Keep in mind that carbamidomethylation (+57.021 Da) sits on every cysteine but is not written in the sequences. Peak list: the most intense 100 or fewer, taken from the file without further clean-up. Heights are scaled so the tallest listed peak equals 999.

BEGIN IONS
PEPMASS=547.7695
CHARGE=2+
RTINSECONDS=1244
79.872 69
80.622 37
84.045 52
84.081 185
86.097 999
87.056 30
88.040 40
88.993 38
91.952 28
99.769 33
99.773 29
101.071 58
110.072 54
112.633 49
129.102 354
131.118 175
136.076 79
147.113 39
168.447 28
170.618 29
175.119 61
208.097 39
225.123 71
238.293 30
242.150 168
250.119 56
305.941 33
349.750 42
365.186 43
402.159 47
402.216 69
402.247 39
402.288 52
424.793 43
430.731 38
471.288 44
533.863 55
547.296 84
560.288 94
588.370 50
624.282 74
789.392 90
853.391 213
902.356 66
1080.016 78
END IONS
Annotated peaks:
y1: 147.113
y3: 365.186
y5: 624.282
y7: 853.391
b2: 242.150
y1-H2O: 129.102
y5-CH4SO: 560.288
y7-CH4SO: 789.392
b2-NH3: 225.123
Q-NH3 immonium: 84.045
K-NH3 immonium: 84.081
L/I immonium: 86.097
Q immonium: 101.071
Sequence: IQTQMQAM[Oxidation]K (0.90)
Modified residues: oxidation on M8
Formula: C44H79N13O15S2
Calculated mass: 1093.5260 Da
Precursor error: -1.4 ppm
Share of listed intensity explained: 60%
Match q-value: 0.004
Neutral mass: 1093.524 Da
Order not shown by the fragments: I1-Q2, T3-Q4, M5-Q6, A7-M8

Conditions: Sample species: Schistosoma mansoni. Sample conditions: material: esophageal fragment; time: adult, 45 days after mouse infection. Digestion protease: trypsin.